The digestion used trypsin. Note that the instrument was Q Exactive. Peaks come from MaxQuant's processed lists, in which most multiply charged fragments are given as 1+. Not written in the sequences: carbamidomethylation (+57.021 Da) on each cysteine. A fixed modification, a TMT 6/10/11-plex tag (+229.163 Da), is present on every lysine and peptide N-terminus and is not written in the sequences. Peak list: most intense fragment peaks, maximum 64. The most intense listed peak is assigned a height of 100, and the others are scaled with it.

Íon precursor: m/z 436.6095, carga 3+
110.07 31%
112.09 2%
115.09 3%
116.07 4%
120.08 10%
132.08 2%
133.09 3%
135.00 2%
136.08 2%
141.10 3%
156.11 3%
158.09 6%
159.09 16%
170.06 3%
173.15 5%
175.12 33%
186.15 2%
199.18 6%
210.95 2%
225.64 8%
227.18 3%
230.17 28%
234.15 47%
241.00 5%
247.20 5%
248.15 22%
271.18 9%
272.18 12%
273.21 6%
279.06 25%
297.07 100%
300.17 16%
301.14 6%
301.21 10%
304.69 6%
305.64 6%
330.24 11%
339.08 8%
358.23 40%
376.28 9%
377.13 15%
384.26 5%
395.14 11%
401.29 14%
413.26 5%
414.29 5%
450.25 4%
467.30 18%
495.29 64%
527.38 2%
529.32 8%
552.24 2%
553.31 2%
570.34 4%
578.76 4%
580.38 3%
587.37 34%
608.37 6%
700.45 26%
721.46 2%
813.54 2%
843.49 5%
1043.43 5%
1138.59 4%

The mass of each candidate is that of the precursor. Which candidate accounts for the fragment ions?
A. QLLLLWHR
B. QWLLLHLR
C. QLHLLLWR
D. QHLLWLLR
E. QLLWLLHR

D; QHLLWLLR.

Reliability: 0.99
Identified fragments: 110.07 = Imm-H; 112.09 = Imm-R-NH3; 158.09 = y1-NH3; 159.09 = Imm-W; 175.12 = y1; 199.18 = internal-LL-CO; 227.18 = internal-LL; 230.17 = intact tag; 248.15 = b2++; 271.18 = y2-NH3; 272.18 = internal-LW-CO; 300.17 = internal-LW; 304.69 = b3++; 330.24 = a1; 358.23 = b1; 384.26 = y3-NH3; 401.29 = y3; 413.26 = internal-LLW; 467.30 = a2; 495.29 = b2; 570.34 = y4-NH3; 580.38 = a3; 587.37 = y4; 608.37 = b3; 700.45 = y5; 721.46 = b4; 813.54 = y6